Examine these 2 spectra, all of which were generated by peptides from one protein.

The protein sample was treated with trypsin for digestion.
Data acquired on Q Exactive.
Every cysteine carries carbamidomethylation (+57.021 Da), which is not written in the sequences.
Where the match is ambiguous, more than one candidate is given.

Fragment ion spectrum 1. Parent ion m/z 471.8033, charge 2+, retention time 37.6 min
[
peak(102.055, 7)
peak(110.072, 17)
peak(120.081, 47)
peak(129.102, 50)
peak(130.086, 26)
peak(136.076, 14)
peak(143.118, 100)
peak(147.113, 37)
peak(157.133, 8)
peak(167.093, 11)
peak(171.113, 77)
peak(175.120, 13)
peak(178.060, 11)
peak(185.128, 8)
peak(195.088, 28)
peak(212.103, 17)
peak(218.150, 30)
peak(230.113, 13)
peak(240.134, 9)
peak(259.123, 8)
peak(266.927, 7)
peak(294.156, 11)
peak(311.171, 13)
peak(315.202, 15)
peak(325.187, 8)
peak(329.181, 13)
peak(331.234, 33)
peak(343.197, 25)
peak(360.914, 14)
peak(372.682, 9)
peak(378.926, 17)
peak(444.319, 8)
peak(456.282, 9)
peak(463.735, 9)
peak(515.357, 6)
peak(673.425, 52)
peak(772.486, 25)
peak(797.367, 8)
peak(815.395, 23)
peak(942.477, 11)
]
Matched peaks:
ion	m/z
y1 +K	147.11
y2 +A	218.15
y3 +I	331.23
y4 +I	444.32
y5 +A	515.36
y7 +GT	673.43
y8 +V	772.49
b2 +VA	171.11
y1-H2O	129.10
y1-NH3	130.09
a2	143.12
int AI-CO	157.13
int AI	185.13
int GTA-H2O	212.10
int GTA	230.11
int AVGT	329.18
int GTAI	343.20
Match: VAVGTAIIAK 99%

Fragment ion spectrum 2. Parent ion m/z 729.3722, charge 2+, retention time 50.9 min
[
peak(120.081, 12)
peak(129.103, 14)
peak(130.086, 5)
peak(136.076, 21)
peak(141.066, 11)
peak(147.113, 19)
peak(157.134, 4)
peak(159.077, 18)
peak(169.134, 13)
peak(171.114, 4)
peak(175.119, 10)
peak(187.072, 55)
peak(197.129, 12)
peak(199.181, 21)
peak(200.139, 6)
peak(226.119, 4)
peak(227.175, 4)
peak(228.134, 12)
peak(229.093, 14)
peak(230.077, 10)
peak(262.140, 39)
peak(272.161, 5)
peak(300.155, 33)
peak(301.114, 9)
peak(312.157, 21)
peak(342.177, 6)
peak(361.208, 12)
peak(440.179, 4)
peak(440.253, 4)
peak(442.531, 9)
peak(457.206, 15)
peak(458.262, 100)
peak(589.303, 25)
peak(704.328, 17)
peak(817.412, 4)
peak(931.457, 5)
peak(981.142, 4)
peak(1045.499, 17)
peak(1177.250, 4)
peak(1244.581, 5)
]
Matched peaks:
ion	m/z
y1 +K	147.11
y2 +D	262.14
y3 +V	361.21
y4 +P	458.26
y5 +M	589.30
y6 +D	704.33
y7 +L	817.41
y8 +N	931.46
y9 +N	1045.50
b2 +GE	187.07
b3 +I	300.16
y1-H2O	129.10
y1-NH3	130.09
y4-H2O	440.25
a2	159.08
a3	272.16
int PV-CO	169.13
int PV	197.13
int II-CO	199.18
int IN-CO	200.14
int II	227.18
int IN	228.13
int NN	229.09
int PVD	312.16
int INN	342.18
int NNLD	457.21
Match: GEIINNLDMPVDK 99%

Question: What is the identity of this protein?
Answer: Nitrogen fixation protein (FUT82_15470, A0A0B7GZ60, Treponema phagedenis).

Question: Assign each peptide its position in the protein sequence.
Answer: VAVGTAIIAK (186-195), GEIINNLDMPVDK (321-333).

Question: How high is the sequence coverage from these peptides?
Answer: Of 427 residues, they cover 23 (5%).